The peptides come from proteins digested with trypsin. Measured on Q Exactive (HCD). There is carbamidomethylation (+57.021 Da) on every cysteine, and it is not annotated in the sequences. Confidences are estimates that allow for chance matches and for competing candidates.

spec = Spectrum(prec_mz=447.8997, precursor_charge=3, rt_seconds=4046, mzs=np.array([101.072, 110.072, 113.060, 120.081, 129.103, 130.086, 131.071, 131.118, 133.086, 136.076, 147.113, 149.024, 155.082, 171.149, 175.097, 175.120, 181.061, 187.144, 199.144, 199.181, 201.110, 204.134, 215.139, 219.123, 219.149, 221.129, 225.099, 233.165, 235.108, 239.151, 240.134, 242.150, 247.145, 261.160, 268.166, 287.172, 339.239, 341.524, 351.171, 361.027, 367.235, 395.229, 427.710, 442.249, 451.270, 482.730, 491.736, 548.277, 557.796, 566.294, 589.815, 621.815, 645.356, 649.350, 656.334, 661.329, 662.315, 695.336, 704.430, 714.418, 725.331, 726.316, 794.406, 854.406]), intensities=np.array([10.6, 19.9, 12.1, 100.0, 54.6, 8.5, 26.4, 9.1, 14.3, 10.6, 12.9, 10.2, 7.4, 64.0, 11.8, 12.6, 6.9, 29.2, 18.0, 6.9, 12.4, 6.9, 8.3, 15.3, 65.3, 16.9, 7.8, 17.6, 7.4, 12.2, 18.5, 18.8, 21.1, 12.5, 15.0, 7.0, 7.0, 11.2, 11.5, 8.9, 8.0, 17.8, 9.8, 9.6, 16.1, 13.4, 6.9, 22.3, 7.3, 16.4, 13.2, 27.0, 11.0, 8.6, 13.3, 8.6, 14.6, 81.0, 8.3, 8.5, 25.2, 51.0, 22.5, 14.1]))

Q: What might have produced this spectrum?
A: VFLQKPYN(deam)M(ox)GK
Reliability: probable

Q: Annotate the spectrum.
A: 147.113: y1; 204.134: y2; 351.171: y3; 726.316: y6; 854.406: y7; 427.710: y7^2; 491.736: y8^2; 548.277: y9^2; 621.815: y10^2; 247.145: b2; 129.103: y1-H2O; 130.086: y1-NH3; 287.172: y3-CH4SO; 662.315: y6-CH4SO; 589.815: y10-CH4SO^2; 219.149: a2; 101.072: immonium Q; 120.081: immonium F; 136.076: immonium Y

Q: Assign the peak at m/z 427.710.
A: m/z 427.710 is identified as y7^2, representing the last 7 residues (KPYNMGK), charge 2+.

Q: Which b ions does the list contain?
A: b2.

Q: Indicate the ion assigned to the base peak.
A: It is immonium F at m/z 120.081: the immonium ion of phenylalanine.